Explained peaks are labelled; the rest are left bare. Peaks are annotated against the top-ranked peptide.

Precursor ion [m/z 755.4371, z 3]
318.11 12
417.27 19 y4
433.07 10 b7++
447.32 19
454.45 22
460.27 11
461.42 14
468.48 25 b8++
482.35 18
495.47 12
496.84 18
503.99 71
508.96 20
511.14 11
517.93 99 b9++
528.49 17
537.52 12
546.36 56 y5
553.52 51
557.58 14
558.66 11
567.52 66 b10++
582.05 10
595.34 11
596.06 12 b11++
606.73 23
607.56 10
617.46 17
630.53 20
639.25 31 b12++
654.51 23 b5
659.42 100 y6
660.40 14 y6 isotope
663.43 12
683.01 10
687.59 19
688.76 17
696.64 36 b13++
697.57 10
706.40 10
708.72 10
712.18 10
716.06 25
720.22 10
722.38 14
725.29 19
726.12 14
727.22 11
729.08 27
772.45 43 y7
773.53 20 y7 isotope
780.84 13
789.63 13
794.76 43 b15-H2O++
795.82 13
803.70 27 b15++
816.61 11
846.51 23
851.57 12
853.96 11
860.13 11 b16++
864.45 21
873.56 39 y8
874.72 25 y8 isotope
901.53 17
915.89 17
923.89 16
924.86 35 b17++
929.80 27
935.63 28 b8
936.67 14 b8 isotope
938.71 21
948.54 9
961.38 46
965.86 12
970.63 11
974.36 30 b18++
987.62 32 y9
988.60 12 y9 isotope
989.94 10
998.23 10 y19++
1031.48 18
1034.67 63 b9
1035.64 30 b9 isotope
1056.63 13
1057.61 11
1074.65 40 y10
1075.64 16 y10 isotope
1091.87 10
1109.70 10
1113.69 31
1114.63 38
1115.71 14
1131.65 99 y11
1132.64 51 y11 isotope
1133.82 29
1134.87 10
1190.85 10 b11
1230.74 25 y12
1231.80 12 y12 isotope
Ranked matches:
1. [+27.9949]-IKDRLPLAVVGSNTIIEVNGK [70%]
2. IK[+27.9949]DRLPLAVVGSNTIIEVNGK [20%]

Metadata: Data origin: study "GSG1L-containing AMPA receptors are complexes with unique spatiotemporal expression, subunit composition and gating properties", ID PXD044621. The analysed material came from Rattus norvegicus. The sample: material: brain membranes; extract: affinity purified protein complexes, in-gel tryptic digest. Proteins were proteolysed with trypsin. These spectra were measured on LTQ Orbitrap Elite. Fragments were measured at unit resolution, so match them within 0.5 m/z.